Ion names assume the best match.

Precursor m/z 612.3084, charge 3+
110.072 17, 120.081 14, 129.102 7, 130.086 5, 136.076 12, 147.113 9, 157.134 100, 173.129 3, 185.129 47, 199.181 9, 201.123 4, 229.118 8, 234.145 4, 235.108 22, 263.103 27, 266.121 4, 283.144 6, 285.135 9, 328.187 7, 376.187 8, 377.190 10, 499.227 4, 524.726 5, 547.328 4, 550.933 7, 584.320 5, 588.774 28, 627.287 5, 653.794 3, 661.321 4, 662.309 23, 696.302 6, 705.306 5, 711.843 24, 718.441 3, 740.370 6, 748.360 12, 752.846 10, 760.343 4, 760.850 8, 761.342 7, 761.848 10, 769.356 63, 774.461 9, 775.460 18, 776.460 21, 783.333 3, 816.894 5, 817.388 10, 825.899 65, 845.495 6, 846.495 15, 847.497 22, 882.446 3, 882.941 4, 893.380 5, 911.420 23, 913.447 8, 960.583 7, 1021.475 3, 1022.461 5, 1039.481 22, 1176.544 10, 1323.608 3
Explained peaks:
147.11,y_1
661.32,y_6
748.36,y_7
911.42,y_8
1039.48,y_9
1176.54,y_10
588.77,y_10 2+
1323.61,y_11
662.31,y_11 2+
711.84,y_12 2+
769.36,y_13 2+
825.90,y_14 2+
550.93,y_14 3+
882.45,y_15 2+
185.13,b_2
129.10,y_1-H2O
130.09,y_1-NH3
1021.48,y_9-H2O
1022.46,y_9-NH3
653.79,y_11-NH3 2+
760.85,y_13-NH3 2+
816.89,y_14-H2O 2+
817.39,y_14-NH3 2+
157.13,a_2
201.12,internal ID-CO
229.12,internal ID
285.14,internal FH
328.19,internal IDV
499.23,internal DVFH
110.07,immonium H
120.08,immonium F
136.08,immonium Y
882.94,y_15 2+ M+1
Proposed sequence: ALIDVFHQYSGREGDK
Confidence in the match: 0.99
Molecular formula: C81H123N23O26
Calculated mass: 1833.9010 Da
Precursor error: +1.3 ppm
Intensity explained: 67%
Cleavages seen: 11 of 15
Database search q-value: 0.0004
From protein: Protein S100-B (S100b, P50114)
Residues: 10-25

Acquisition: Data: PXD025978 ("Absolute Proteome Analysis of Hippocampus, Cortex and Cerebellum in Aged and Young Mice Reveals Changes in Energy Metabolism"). The sample was taken from Mus musculus. Sample details: strain: C57BL/10J; extract: SDS lysate, MED FASP LysC and trypsin digest. enzyme=trypsin. For these measurements the instrument was Q Exactive HF and fragmentation was done by HCD.